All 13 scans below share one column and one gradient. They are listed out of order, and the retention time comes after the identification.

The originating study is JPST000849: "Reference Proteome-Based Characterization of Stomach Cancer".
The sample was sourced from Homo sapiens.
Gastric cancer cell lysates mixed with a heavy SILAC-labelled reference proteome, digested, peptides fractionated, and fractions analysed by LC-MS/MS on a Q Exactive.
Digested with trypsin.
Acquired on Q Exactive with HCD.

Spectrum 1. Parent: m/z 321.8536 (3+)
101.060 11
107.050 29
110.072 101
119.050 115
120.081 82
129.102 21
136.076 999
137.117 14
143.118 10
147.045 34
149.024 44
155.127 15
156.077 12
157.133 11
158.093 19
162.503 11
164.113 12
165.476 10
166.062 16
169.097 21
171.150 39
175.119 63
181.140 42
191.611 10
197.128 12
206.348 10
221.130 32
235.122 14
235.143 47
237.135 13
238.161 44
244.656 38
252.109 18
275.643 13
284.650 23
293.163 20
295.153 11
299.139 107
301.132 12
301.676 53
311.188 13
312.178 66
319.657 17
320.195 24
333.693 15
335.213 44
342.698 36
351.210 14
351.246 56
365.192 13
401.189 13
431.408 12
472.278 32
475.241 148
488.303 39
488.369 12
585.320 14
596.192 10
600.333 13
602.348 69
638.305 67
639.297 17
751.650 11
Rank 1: YVVNHLGR[Label:13C(6)]
Certainty: very high, 99%
What each peak is: imm. H (110.072); imm. Y (136.076); y1-NH3 (164.113); y1 (181.140); a2 (235.143); y2 (238.161); y4++ (244.656); internal NH (252.109); y5-NH3++ (293.163); y5++ (301.676); y6-NH3++ (342.698); y6++ (351.210); y3 (351.246); internal NHL (365.192); y4 (488.303); y5-NH3 (585.320); y5 (602.348)
RT (min): 24.6

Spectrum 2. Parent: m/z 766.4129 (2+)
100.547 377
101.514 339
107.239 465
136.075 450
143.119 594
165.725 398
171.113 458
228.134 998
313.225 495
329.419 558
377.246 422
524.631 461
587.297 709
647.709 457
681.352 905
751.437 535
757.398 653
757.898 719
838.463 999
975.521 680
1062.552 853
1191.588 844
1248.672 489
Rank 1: VAGIESHSELQISR[Label:13C(6)]
Certainty: very high, 99%
What each peak is: a2 (143.119); b2 (171.113); b3 (228.134); y10-H2O++ (587.297); y12++ (681.352); y6 (751.437); parent-H2O++ (757.398); parent-NH3++ (757.898); y7 (838.463); y8 (975.521); y9 (1062.552); y10 (1191.588)
RT (min): 47.3

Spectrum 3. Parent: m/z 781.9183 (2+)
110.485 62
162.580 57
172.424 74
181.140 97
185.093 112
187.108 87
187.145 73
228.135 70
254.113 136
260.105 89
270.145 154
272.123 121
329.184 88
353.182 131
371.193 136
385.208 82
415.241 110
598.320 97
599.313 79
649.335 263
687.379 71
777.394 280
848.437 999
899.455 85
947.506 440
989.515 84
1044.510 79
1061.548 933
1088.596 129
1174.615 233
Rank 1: VSTTLNVAQAYYAR[Label:13C(6)]
Certainty: very high, 99%
What each peak is: y1 (181.140); b2 (187.108); internal LN (228.135); b3-H2O (270.145); internal TLN (329.184); b4-H2O (371.193); y3 (415.241); b6-H2O (598.320); y5 (649.335); y6 (777.394); y7 (848.437); y8 (947.506); y9 (1061.548)
RT (min): 70.8

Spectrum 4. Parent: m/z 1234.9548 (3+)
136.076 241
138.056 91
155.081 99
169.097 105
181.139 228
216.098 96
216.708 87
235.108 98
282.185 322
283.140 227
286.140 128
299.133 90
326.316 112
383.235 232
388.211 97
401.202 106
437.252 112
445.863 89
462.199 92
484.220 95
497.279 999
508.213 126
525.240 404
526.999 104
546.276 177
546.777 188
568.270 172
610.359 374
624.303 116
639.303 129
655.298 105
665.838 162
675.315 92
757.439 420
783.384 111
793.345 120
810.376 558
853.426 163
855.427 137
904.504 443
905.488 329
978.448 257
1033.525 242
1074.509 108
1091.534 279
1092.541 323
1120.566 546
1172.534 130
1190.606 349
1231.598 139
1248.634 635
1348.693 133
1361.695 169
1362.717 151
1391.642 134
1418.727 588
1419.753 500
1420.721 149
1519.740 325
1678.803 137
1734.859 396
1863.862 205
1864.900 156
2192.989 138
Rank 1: VGEPGQAGNPALVSAYGTGLEGGTTGIQSEFFINTTR[Label:13C(6)]
Certainty: very high, 99%
What each peak is: imm. Y (136.076); internal PG (155.081); internal PA (169.097); y1 (181.139); internal QS (216.098); internal AY (235.108); y2 (282.185); internal PGQ (283.140); b3 (286.140); y3 (383.235); internal TGLE (401.202); y4 (497.279); internal PGQAGN (525.240); b6 (568.270); y5 (610.359); b7 (639.303); y6 (757.439); b9-NH3 (793.345); b9 (810.376); y7 (904.504); b11 (978.448); y8 (1033.525); b12-NH3 (1074.509); b12 (1091.534); b12 M+1 (1092.541); y9 (1120.566); b13 (1190.606); y10-NH3 (1231.598); y10 (1248.634); b15 (1348.693); y11 (1361.695); y12 (1418.727); y16 (1734.859)
RT (min): 95.7

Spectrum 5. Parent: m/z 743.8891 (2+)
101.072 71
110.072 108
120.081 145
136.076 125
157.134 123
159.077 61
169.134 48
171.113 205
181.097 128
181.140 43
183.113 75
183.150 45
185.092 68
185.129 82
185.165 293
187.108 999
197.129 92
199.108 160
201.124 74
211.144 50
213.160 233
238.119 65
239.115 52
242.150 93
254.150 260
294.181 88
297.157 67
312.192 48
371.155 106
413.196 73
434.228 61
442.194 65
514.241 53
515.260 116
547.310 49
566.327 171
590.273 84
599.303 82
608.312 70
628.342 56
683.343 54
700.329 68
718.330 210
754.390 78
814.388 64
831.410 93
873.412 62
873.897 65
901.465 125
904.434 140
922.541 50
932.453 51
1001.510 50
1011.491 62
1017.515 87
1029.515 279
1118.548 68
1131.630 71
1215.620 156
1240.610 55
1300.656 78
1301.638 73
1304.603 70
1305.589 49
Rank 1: ASLPTLGFTHFQPA
Certainty: very high, 99%
What each peak is: imm. Q (101.072); imm. H (110.072); imm. F (120.081); b2 (159.077); y2 (187.108); b3-H2O (254.150); internal LPT-H2O (294.181); y3-H2O (297.157); internal LPT (312.192); internal HFQ (413.196); internal THFQ (514.241); y11++ (608.312); y8 (904.434); y9 (1017.515); y11 (1215.620); b12 (1300.656)
RT (min): 90.5

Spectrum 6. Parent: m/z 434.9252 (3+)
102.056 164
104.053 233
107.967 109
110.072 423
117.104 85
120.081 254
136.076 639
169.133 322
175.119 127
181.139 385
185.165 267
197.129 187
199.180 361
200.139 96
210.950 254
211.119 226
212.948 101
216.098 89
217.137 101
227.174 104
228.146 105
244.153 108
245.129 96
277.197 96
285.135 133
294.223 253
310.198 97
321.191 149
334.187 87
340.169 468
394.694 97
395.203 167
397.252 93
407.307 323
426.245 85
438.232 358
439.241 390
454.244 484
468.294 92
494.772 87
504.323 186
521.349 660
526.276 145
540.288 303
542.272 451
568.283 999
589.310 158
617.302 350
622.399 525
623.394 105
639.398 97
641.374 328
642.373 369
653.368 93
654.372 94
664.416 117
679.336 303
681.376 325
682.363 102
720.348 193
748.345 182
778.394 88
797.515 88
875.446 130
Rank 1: R[Label:13C(6)]FEELTNLIR[Label:13C(6)]
Certainty: very high, 99%
What each peak is: imm. E (102.056); imm. F (120.081); y1 (181.139); b3-H2O++ (211.119); y2-NH3 (277.197); y2 (294.223); b2 (310.198); y3 (407.307); b3 (439.241); y4-NH3 (504.323); y4 (521.349); a4 (540.288); b4 (568.283); y5 (622.399)
RT (min): 83.0

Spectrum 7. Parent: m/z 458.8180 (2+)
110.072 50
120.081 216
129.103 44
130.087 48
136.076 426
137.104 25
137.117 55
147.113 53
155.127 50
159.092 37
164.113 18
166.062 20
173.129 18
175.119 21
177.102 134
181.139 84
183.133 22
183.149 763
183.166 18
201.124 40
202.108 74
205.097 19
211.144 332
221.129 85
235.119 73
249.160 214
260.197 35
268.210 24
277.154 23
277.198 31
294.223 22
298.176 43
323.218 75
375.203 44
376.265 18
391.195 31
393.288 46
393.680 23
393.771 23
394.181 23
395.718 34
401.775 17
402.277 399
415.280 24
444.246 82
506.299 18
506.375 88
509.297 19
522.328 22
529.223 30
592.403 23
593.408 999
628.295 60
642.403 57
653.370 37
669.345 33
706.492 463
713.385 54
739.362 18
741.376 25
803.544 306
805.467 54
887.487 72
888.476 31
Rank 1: IPISLVLR[Label:13C(6)]
Certainty: very high, 99%
What each peak is: y1-NH3 (164.113); internal IS-CO (173.129); y1 (181.139); a2 (183.149); internal IS (201.124); b2 (211.144); y2-NH3 (277.198); y2 (294.223); internal PIS (298.176); y3-NH3 (376.265); y3 (393.288); y7++ (402.277); y4 (506.375); y5 (593.408); y6 (706.492); y7 (803.544)
RT (min): 85.3

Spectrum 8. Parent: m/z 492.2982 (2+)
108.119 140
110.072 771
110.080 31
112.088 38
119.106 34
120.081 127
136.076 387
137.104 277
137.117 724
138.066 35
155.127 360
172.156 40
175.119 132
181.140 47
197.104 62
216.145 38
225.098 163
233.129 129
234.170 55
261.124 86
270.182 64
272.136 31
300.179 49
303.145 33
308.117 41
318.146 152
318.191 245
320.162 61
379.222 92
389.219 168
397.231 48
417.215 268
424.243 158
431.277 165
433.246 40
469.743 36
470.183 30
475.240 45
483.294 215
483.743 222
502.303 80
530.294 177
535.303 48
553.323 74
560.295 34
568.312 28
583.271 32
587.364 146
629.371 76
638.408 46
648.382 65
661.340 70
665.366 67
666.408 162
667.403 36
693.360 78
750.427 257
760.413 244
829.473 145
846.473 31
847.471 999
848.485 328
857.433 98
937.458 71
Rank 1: K[Label:13C(6)15N(2)]PYGVLYK[Label:13C(6)15N(2)]
Certainty: very high, 99%
What each peak is: imm. Y (136.076); y1-H2O (137.117); y1 (155.127); b2 (234.170); internal GVL (270.182); y2-H2O (300.179); internal PYG (318.146); y2 (318.191); internal YGV (320.162); b3-H2O (379.222); b3 (397.231); internal PYGV (417.215); y7++ (424.243); y3 (431.277); internal YGVL (433.246); parent-H2O++ (483.294); internal PYGVL (530.294); b5 (553.323); y5 (587.364); a6 (638.408); b6 (666.408); internal PYGVLY (693.360); y6 (750.427); b7 (829.473); y7 (847.471)
RT (min): 29.0

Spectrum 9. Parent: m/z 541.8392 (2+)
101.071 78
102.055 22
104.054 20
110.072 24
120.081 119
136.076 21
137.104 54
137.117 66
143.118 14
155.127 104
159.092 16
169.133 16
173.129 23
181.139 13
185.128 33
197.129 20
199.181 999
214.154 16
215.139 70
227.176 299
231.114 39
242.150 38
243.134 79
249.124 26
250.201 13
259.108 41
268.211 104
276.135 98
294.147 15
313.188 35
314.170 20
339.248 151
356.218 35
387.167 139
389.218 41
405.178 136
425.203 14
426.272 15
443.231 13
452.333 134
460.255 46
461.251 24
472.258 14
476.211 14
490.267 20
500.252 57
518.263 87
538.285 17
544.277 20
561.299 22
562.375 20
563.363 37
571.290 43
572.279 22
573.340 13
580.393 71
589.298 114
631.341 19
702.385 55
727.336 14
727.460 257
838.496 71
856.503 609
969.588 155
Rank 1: LLEFQLALK[Label:13C(6)15N(2)]
Certainty: very high, 99%
What each peak is: imm. Q (101.071); imm. E (102.055); imm. F (120.081); y1-H2O (137.117); y1 (155.127); internal LA (185.128); a2 (199.181); internal QL-CO (214.154); internal LE-CO (215.139); b2 (227.176); internal QL (242.150); internal LE (243.134); y2-H2O (250.201); y2 (268.211); internal FQ (276.135); internal QLA (313.188); y3 (339.248); b3 (356.218); internal EFQ-H2O (387.167); internal FQL (389.218); internal EFQ (405.178); internal QLAL (426.272); y4 (452.333); internal FQLA (460.255); internal LEFQ (518.263); y5-NH3 (563.363); y5 (580.393); b5 (631.341); y6 (727.460); y7-H2O (838.496); y7 (856.503); y8 (969.588)
RT (min): 90.5

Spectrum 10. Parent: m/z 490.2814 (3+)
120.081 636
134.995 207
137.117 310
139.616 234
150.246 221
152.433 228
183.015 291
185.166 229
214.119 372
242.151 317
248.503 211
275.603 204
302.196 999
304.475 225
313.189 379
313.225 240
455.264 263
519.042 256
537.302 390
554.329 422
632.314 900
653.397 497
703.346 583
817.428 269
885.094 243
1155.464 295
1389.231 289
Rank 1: VNVAGLVLAGSADFK[Label:13C(6)15N(2)]
Certainty: very high, 99%
What each peak is: imm. F (120.081); y1-H2O (137.117); b2 (214.119); internal AGL (242.151); y2 (302.196); b3 (313.189); b6-NH3 (537.302); b6 (554.329); y6 (632.314); b7 (653.397); y7 (703.346)
RT (min): 96.0

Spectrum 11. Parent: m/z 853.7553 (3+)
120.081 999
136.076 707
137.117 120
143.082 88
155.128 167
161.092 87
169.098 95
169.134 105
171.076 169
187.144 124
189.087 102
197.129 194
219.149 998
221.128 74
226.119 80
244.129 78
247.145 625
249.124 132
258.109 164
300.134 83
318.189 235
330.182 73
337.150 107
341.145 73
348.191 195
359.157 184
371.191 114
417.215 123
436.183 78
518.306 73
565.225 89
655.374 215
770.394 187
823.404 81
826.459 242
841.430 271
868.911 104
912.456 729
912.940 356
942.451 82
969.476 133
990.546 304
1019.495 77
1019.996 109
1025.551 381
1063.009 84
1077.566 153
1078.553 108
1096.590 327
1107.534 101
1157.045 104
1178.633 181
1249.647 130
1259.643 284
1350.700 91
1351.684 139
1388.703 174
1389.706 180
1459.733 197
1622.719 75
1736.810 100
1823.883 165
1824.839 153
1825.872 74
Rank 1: VFTSSTISGGYAEYALAADHTVYK[Label:13C(6)15N(2)]
Certainty: very high, 99%
What each peak is: imm. F (120.081); imm. Y (136.076); y1-H2O (137.117); internal AA (143.082); y1 (155.128); internal TS-CO (161.092); internal TS-H2O (171.076); internal TS (189.087); a2 (219.149); internal FT-CO (221.128); b2 (247.145); internal FT (249.124); internal AAD (258.109); y2 (318.189); b3-H2O (330.182); b3 (348.191); internal LAAD (371.191); b4-H2O (417.215); y4 (518.306); y5 (655.374); y6 (770.394); b8 (823.404); y7 (841.430); y16++ (868.911); y8 (912.456); y19++ (1019.495); y19++ M+1 (1019.996); y9 (1025.551); y20++ (1063.009); y10 (1096.590); y22++ (1157.045); y11 (1259.643); y12 (1388.703); y12 M+1 (1389.706); y13 (1459.733); y16 (1736.810); y17 (1823.883)
RT (min): 89.2

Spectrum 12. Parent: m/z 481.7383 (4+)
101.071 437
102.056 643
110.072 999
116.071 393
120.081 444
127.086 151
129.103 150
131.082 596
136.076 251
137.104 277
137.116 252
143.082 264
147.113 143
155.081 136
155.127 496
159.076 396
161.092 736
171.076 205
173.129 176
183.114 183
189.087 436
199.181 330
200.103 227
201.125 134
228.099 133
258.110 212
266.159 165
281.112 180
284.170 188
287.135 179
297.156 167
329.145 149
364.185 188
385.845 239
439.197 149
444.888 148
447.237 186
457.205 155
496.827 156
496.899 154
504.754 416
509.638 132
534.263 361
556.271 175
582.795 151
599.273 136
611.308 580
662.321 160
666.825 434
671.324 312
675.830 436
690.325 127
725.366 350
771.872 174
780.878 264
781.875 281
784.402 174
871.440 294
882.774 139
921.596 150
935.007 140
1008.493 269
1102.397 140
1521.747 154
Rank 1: TSSAQVEGGVHSLHSYEK[Label:13C(6)15N(2)]
Certainty: very high, 99%
What each peak is: imm. Q (101.071); imm. E (102.056); imm. H (110.072); internal SA-CO (131.082); imm. Y (136.076); y1-H2O (137.116); y1 (155.127); internal SA (159.076); a2 (161.092); b2-H2O (171.076); internal SL-CO (173.129); internal SL-H2O (183.114); b2 (189.087); internal AQ (200.103); internal SL (201.125); b3-H2O (258.110); y2-H2O (266.159); y2 (284.170); internal SAQ (287.135); b4-H2O (329.145); y3 (447.237); b5-H2O (457.205); y8++ (504.754); y4 (534.263); b6-H2O (556.271); y10++ (582.795); y11++ (611.308); y12-H2O++ (666.825); y5 (671.324); y12++ (675.830); y13++ (725.366); y14-NH3++ (780.878); y6 (784.402); y7 (871.440); y8 (1008.493)
RT (min): 37.2

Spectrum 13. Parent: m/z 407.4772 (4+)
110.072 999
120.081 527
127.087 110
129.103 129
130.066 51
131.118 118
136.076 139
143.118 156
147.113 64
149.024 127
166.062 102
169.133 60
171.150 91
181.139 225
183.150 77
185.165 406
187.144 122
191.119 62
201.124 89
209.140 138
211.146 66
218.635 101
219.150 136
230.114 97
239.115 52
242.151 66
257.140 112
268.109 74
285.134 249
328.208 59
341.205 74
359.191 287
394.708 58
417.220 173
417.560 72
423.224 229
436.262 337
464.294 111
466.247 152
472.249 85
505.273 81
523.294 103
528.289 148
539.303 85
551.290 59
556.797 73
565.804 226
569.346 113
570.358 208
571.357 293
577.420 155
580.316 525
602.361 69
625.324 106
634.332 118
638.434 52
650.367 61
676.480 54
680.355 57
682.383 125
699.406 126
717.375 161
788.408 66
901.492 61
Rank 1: LVFHTQLAHGSPTGR[Label:13C(6)]
Certainty: very high, 99%
What each peak is: imm. H (110.072); imm. F (120.081); y1 (181.139); a2 (185.165); y4++ (218.635); internal TQ (230.114); internal HT (239.115); internal QL (242.151); internal FH-CO (257.140); internal FH (285.134); y7++ (359.191); y8++ (394.708); y12+++ (423.224); y4 (436.262); y13+++ (472.249); y14+++ (505.273); y5 (523.294); y11-H2O++ (556.797); y11++ (565.804); y6 (580.316); y12-H2O++ (625.324); y12++ (634.332); y7 (717.375); y8 (788.408); y9 (901.492)
RT (min): 44.9